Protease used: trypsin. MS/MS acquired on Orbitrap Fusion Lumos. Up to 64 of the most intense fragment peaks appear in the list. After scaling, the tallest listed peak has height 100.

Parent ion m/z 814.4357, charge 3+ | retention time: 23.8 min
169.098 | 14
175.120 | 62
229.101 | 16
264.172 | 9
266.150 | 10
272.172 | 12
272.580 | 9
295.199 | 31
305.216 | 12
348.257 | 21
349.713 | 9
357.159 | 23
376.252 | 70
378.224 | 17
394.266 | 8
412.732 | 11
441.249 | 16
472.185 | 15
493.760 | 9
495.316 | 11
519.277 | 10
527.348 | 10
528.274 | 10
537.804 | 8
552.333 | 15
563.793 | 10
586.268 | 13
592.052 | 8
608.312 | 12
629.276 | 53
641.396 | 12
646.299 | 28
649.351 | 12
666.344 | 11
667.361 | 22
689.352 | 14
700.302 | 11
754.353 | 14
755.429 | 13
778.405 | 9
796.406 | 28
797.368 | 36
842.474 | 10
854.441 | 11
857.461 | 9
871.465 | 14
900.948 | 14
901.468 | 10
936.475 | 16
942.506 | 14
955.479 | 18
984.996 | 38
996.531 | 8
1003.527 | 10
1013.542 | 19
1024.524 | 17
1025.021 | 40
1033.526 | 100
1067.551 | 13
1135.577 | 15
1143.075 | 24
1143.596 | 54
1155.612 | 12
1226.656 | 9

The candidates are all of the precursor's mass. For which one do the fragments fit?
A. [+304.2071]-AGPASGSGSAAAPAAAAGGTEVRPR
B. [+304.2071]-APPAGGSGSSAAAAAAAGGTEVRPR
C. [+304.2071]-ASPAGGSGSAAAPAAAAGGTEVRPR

B

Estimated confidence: very strong
Marked peaks: 169.098 [int PA], 175.120 [y1], 264.172 [y4++], 266.150 [int PPA], 272.172 [y2], 305.216 [cleaved tag], 348.257 [a1], 376.252 [b1], 527.348 [y4], 641.396 [b4], 649.351 [y14++], 689.352 [y24+++], 755.429 [b6], 842.474 [b7], 854.441 [y8-NH3], 871.465 [y8], 900.948 [y21++], 936.475 [y22++], 942.506 [y9], 984.996 [y23++], 996.531 [y10-NH3], 1013.542 [y10], 1024.524 [y24-H2O++], 1025.021 [y24-NH3++], 1033.526 [y24++], 1067.551 [y11-NH3], 1155.612 [y12], 1226.656 [y13]